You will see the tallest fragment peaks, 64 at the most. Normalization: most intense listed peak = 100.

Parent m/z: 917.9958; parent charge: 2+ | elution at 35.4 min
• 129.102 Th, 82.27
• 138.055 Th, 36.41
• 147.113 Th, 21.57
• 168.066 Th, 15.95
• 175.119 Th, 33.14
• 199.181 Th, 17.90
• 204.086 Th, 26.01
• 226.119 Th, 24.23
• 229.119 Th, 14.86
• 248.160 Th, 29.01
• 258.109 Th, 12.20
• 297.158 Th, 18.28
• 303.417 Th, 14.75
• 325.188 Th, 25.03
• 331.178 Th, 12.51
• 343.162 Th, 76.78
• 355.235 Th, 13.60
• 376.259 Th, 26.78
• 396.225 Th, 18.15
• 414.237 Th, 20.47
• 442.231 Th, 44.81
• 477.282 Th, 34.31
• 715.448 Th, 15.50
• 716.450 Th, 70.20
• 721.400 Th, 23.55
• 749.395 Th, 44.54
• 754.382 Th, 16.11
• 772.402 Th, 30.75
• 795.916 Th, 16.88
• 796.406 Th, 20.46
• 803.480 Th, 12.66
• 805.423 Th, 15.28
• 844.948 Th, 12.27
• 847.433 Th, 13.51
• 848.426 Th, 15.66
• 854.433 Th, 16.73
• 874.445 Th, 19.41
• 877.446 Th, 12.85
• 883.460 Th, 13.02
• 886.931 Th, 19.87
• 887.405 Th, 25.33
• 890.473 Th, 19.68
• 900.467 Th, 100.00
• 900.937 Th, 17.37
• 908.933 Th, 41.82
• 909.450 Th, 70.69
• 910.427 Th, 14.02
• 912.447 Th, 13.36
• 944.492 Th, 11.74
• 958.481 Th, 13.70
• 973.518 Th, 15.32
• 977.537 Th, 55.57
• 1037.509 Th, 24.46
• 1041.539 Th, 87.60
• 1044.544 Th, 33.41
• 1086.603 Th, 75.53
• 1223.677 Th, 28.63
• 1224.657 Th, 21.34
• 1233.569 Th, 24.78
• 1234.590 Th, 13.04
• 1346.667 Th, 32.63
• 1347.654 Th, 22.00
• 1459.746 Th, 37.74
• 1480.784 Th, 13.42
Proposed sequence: LIQEQHPEEELIKTK
Est. probability: 99%
Could also be: none
Modified residues: none
Mass error: -3.6 ppm
Bonds covered: 8 of 14
Protein match: Spectrin alpha chain, non-erythrocytic 1 (SPTAN1, Q13813)
Residues: 215-229
Organism: Homo sapiens
Neutral mass: 1833.977 Da
Residues the ladder does not order: L1-Q3, E4-Q5, P7-E10
Interpreted peaks:
147.11 y1
248.16 y2
376.26 y3
1086.60 y9
1223.68 y10
1480.78 y12
355.24 b3
749.40 b6
1233.57 b10
1346.67 b11
1459.75 b12
844.95 b14^2
129.10 y1-18
795.92 y13-18^2
796.41 y13-17^2
958.48 b8-17
199.18 a2
721.40 a6

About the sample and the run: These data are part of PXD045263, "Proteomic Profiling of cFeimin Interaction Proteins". organism=Homo sapiens. Recorded for this sample: strain: HSkMC; material: skeletal muscle cells; genotype: overexpression of Flag-tagged cFeimin; treatment: adenoviral infection; bait Flag-cFeimin; time: 48 h differentiation; extract: anti-Flag (DYKDDDK) agarose pull-down; fraction: gel region 75-150 kDa. The protease here was trypsin. Peptides were fragmented with HCD and the spectra were recorded on Orbitrap Fusion.